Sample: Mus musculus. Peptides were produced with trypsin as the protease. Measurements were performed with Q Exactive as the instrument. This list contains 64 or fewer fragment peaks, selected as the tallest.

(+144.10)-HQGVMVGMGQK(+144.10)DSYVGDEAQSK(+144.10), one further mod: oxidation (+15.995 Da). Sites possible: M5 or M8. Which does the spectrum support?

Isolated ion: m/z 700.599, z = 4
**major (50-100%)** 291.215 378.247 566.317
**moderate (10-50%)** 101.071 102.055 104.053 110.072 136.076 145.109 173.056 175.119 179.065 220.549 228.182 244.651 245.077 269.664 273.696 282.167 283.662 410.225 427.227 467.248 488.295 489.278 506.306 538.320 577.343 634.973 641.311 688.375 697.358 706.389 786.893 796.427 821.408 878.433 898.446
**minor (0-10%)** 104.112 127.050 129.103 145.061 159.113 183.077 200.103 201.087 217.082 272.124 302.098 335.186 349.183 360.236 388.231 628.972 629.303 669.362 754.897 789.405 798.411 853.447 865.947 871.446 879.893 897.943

Agreement with b7^2+ at 427.227, b5 at 697.358 and b6 at 796.427 is found for M8 but not for M5. The peptide is (+144.10)-HQGVMVGM(+15.99)GQK(+144.10)DSYVGDEAQSK(+144.10), with the modification on M8.

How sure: near certain
Peak assignments: 101.071 (immonium Q); 102.055 (immonium E); 104.053 (immonium M); 110.072 (immonium H); 136.076 (immonium Y); 145.061 (int GD-CO); 145.109 (tag ion); 173.056 (int GD); 183.077 (int EA-H2O); 200.103 (int AQ); 201.087 (int EA); 217.082 (int DE-CO); 244.651 (y3-H2O^2+); 245.077 (int DE); 272.124 (int VGD); 282.167 (b1); 283.662 (b4^2+); 291.215 (y1); 302.098 (int GDE); 349.183 (b5^2+); 360.236 (y2-H2O); 378.247 (y2); 388.231 (int K(+144.10)D); 410.225 (b2); 427.227 (b7^2+); 467.248 (b3); 488.295 (y3-H2O); 489.278 (y3-NH3); 506.306 (y3); 538.320 (a4); 566.317 (b4); 577.343 (y4); 669.362 (a5); 688.375 (y5-H2O); 697.358 (b5); 706.389 (y5); 786.893 (b12^2+); 796.427 (b6); 821.408 (y6); 853.447 (b7); 878.433 (y7)